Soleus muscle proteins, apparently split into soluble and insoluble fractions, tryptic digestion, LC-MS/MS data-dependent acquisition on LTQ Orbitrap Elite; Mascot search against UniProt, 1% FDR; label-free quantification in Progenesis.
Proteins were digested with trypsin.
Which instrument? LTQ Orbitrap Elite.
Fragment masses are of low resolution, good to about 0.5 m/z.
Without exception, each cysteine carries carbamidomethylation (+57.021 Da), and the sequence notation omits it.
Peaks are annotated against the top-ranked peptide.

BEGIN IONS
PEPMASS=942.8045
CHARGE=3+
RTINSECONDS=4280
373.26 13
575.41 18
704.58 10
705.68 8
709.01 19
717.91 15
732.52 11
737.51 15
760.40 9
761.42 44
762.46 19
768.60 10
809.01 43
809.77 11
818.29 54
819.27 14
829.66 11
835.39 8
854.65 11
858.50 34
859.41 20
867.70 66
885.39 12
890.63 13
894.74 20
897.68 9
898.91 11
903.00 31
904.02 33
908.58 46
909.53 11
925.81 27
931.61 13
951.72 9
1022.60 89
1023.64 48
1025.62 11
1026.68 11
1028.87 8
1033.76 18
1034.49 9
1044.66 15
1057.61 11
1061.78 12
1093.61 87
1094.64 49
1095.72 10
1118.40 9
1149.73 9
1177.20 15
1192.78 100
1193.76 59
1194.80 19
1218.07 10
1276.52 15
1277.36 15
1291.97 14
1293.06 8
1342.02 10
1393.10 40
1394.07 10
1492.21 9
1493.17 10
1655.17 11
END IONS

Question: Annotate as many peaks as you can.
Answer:
y5	575.41
y6 +E	704.58
y7 +G	761.42
y8 +F	908.58
y9 +N	1022.60
y10 +A	1093.61
y11 +V	1192.78
b12^2	717.91
b13^2 +T	768.60
b15^2 +VV	867.70
b16^2 +A	903.00
b18^2 +NF	1033.76
b21^2 +GET	1177.20
b23^2 +VV	1276.52
y8-H2O	890.63
y14-H2O^2	737.51
b3-H2O	373.26
b12-H2O^2	709.01
b14-H2O^2	809.01
b15-H2O^2	858.50
b14^2 or b22^3	818.29
y19-H2O^2 or b9	1044.66
y7 iso1	762.46
y8 iso1	909.53
y9 iso1	1023.64
y10 iso1	1094.64
y11 iso1	1193.76

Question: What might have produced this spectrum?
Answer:
* EFNSDKEGHKYVTVVANFGETVVEK - secure

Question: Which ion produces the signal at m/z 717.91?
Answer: The ion observed at m/z 717.91 is b12^2. It represents the first 12 residues (EFNSDKEGHKYV), charge 2+.

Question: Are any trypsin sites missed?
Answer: 2 in total, after K6 and K10.